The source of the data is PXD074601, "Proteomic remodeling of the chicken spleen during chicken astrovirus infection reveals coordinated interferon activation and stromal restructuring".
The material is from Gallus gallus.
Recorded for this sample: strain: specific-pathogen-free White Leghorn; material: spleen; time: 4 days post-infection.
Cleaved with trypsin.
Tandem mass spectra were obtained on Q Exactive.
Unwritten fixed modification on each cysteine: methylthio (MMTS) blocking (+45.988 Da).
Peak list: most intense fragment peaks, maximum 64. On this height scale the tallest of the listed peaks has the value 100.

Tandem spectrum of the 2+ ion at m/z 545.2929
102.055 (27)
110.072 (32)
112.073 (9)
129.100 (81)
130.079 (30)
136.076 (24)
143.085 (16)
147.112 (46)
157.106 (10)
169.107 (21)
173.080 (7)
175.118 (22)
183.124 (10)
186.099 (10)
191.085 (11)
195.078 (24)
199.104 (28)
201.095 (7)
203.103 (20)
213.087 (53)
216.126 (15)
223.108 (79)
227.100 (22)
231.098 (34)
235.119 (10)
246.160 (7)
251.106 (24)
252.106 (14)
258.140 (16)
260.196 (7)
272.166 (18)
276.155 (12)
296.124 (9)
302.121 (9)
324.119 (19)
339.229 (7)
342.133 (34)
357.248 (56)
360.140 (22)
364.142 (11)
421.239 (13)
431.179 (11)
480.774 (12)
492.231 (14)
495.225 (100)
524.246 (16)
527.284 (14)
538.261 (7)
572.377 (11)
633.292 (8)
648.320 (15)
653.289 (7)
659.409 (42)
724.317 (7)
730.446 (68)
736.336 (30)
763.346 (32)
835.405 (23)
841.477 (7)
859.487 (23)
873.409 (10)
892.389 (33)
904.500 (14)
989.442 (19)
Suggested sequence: [Acetyl]-STEASSKPLK (99%)
Molecular formula: C46H80N12O18; Calculated monoisotopic mass: 1088.5714 Da; Precursor mass error: -0.1 ppm; Bonds covered: 8 of 9; Organism: Gallus gallus; Observed mass: 1088.571 Da; Residues whose order the peaks leave open: S6-K7
Ions assigned: a1 (102.055) | y1 (147.112) | a2 (203.103) | b2-18 (213.087) | b2 (231.098) | y2 (260.196) | b3-18 (342.133) | y3 (357.248) | b3 (360.140) | y8-18^2+ (421.239) | b4 (431.179) | y9^2+ (480.774) | y5 (572.377) | y6 (659.409) | y7 (730.446) | y8-18 (841.477) | y8 (859.487)